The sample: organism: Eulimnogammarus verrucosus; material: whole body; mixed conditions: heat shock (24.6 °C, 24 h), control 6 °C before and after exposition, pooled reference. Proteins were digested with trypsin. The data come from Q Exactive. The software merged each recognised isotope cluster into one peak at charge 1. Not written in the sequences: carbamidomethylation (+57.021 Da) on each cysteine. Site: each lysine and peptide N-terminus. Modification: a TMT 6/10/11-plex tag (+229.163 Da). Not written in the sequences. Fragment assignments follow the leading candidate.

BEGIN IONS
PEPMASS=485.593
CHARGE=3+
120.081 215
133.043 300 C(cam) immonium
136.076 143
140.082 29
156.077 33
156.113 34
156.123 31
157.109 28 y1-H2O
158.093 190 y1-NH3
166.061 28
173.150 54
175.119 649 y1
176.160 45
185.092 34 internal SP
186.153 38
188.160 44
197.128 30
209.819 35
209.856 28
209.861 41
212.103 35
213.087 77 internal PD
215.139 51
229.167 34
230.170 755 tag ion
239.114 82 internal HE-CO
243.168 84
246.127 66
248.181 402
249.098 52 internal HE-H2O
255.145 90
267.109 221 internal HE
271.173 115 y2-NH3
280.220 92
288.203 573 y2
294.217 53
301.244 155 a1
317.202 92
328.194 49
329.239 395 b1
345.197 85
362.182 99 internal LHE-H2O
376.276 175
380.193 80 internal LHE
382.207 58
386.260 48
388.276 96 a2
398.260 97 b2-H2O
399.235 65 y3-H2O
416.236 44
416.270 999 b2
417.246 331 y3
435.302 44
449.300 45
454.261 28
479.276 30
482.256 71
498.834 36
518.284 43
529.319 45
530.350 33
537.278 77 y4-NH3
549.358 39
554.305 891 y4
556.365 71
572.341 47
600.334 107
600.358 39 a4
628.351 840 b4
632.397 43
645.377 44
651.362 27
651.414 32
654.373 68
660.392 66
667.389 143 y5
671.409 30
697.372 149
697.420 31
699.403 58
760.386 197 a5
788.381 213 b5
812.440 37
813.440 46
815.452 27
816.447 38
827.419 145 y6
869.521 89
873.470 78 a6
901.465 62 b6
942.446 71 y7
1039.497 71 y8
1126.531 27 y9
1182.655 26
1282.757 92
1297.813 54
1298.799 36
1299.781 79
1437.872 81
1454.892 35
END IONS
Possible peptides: {"VSPDCLHELR": "99%"}
Chemical formula: C59[13C]4H104N17[15N]O19S
Bond coverage: 9 of 9
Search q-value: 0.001